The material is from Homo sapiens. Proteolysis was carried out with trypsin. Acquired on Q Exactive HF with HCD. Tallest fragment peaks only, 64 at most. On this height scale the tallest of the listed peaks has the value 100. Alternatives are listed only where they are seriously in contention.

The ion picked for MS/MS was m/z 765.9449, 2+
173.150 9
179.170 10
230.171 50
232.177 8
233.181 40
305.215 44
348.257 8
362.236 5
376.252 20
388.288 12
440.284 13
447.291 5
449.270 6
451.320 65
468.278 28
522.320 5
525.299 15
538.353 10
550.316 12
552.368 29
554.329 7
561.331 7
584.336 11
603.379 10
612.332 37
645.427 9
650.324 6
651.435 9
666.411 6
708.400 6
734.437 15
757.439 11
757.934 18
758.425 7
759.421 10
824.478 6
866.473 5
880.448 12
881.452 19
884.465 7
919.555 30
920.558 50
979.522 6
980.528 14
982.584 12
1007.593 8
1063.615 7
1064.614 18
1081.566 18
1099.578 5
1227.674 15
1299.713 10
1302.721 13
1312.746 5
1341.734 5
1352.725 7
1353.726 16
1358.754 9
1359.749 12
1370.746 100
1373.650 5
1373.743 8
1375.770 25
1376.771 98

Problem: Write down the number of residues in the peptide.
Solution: It has 9 residues.

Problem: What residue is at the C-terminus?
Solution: Lysine, symbol K.

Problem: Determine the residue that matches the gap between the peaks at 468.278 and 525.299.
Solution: The distance between the peaks is 57.021, which fits the residue mass of glycine (G), 57.021.

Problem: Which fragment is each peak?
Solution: 451.320 [y1 +K(tmtpro)]; 552.368 [y2 +T]; 651.435 [y3 +V]; 919.555 [y6 +PGN]; 1063.615 [y8 +GS]; 468.278 [b1 +(tmtpro)-Y]; 525.299 [b2 +G]; 612.332 [b3 +S]; 880.448 [b6 +PGN]; 979.522 [b7 +V]; 440.284 [a1]; 584.336 [a3]; 305.215 [cleaved tag]

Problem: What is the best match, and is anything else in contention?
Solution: (tmtpro)-YGSPGNVTK(tmtpro)
Confidence in the match: 99%

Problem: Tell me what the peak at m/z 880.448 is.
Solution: m/z 880.448 is labelled b6, which refers to the first 6 residues (YGSPGN), charge 1+.

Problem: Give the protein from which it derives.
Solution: Importin-8 (IPO8, O15397), residues 276 to 284.

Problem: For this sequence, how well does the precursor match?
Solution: The expected m/z is 765.9422, making the error +3.5 ppm.